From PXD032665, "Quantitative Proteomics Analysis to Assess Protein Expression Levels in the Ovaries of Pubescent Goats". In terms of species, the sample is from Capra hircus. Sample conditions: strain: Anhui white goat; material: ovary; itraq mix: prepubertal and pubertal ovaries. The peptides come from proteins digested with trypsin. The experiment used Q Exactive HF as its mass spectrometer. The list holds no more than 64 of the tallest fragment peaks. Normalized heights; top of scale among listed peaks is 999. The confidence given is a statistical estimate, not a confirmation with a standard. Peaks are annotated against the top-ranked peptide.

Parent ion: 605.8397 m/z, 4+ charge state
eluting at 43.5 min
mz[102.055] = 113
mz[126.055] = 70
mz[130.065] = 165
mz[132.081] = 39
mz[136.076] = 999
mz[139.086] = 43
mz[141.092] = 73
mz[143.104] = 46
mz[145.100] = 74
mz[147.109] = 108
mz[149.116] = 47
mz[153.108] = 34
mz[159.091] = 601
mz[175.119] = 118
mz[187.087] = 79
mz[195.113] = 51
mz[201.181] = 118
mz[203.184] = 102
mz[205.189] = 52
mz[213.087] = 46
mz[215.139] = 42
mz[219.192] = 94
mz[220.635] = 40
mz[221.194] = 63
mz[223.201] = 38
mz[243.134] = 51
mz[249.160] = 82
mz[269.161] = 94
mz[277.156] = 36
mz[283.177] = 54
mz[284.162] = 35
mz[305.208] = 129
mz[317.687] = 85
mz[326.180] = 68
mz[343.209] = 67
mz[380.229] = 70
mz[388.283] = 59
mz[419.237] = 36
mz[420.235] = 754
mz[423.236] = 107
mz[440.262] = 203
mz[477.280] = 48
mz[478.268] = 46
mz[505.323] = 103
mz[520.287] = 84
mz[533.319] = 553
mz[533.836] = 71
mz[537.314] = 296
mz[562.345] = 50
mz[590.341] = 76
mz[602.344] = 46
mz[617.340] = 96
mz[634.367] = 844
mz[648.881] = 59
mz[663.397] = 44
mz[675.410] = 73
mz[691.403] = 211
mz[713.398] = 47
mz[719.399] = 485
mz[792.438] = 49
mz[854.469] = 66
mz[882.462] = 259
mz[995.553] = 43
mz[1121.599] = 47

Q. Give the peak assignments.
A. 175.119 (y1 +R), 343.209 (y3 +PA), 440.262 (y4 +P), 220.635 (y4++), 537.314 (y5 +P), 269.161 (y5++), 634.367 (y6 +P), 317.687 (y6++), 533.836 (y7++ +K[iTRAQ8plex]), 648.881 (y9++ +TE), 713.398 (y10++ +E), 420.235 (b1 +[iTRAQ8plex]-D), 533.319 (b2 +L), 719.399 (b3 +W), 882.462 (b4 +Y), 995.553 (b5 +L), 326.180 (y3-NH3), 423.236 (y4-NH3), 520.287 (y5-NH3), 617.340 (y6-NH3), 505.323 (a2), 691.403 (a3), 854.469 (a4), 195.113 (int. PP), 215.139 (int. LE-CO), 243.134 (int. LE), 249.160 (int. YL-CO), 277.156 (int. YL), 663.397 (int. TEK[iTRAQ8plex]), 792.438 (int. ETEK[iTRAQ8plex]), 102.055 (imm(E)), 136.076 (imm(Y)), 159.091 (imm(W))

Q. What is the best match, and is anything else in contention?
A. [iTRAQ8plex]-DLWYLETEK[iTRAQ8plex]PPPPAR (99%)